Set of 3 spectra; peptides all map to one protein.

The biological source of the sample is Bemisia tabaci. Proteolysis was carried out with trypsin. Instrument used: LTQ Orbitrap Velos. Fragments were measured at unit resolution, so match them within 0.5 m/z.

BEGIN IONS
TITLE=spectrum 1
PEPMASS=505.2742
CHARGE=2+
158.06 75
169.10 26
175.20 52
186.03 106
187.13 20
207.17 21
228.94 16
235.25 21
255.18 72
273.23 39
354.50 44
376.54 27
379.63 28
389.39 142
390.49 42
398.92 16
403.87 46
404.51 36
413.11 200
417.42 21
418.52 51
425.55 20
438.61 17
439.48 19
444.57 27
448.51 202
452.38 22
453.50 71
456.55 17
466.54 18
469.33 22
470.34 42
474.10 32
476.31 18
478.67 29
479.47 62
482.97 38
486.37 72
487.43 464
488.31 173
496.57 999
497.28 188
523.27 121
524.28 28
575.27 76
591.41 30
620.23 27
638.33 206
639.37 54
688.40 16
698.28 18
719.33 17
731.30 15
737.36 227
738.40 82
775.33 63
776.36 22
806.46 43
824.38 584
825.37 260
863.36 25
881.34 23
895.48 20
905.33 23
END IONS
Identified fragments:
158.06 a2
169.10 b2-NH3
186.03 b2
255.18 b3-H2O
413.11 y7++
448.51 y8++
496.57 precursor-H2O++
523.27 y4
524.28 y4 isotope
620.23 y5-H2O
638.33 y5
639.37 y5 isotope
719.33 y6-H2O
737.36 y6
738.40 y6 isotope
806.46 y7-H2O
824.38 y7
825.37 y7 isotope
863.36 b8
895.48 y8
Best hit: NASVDFTKK [highly likely, 90%]

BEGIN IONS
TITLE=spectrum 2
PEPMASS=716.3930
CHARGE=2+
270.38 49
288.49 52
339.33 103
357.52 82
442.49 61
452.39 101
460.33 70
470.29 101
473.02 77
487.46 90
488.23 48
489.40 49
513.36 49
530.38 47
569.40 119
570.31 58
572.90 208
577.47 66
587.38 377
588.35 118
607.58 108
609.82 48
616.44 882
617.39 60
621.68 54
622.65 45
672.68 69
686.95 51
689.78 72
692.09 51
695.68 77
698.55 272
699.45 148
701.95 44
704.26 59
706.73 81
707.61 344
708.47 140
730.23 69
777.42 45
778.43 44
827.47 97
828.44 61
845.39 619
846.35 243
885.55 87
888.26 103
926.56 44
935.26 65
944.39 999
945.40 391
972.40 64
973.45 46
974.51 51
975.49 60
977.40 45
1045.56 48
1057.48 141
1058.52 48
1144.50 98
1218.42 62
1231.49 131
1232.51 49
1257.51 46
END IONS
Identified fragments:
460.33 a5
470.29 b5-H2O
513.36 y4-NH3
530.38 y4
569.40 y5-H2O or b6-H2O
572.90 y10++ or b11++
587.38 y5
588.35 y5 isotope
616.44 y11++
707.61 precursor-H2O++
827.47 b8-H2O or y7-H2O
845.39 y7
846.35 y7 isotope
926.56 y8-H2O
944.39 y8
945.40 y8 isotope
1057.48 y9
1058.52 y9 isotope
1144.50 y10 or b11
1231.49 y11
1232.51 y11 isotope
1257.51 b12
Best hit: SLSSIVEEGNKLR [almost certain, 99%]

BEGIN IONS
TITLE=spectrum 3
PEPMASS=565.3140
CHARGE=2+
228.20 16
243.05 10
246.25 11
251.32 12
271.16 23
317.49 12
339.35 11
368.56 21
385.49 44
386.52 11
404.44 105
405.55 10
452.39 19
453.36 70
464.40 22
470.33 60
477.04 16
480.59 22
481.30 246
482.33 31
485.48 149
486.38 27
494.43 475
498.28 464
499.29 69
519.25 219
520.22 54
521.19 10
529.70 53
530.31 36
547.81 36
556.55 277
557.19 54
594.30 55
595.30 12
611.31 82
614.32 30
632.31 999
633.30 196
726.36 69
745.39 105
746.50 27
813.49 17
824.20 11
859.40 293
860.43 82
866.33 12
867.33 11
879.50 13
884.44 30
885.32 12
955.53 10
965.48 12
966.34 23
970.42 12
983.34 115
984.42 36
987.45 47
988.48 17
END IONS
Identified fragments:
271.16 b3
470.33 a5
481.30 b5-NH3
482.33 b5-NH3 isotope
485.48 y9-H2O++
494.43 y9++
498.28 b5
499.29 b5 isotope
519.25 y5
520.22 y5 isotope
529.70 y10++
556.55 precursor-H2O++
594.30 b6-NH3
595.30 b6-NH3 isotope
611.31 b6
614.32 y6-H2O
632.31 y6
633.30 y6 isotope
726.36 b7
745.39 y7
746.50 y7 isotope
859.40 y8
860.43 y8 isotope
884.44 b9
885.32 b9 isotope
983.34 b10
984.42 b10 isotope
987.45 y9
988.48 y9 isotope
Best hit: AAQNIIDSAVK [almost certain, 99%]

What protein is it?
SP33.23 (A0A7S5HGA9).

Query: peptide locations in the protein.
NASVDFTKK (74-82), SLSSIVEEGNKLR (232-244), AAQNIIDSAVK (261-271).

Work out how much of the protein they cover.
covered=33; length=290 residues; coverage=11%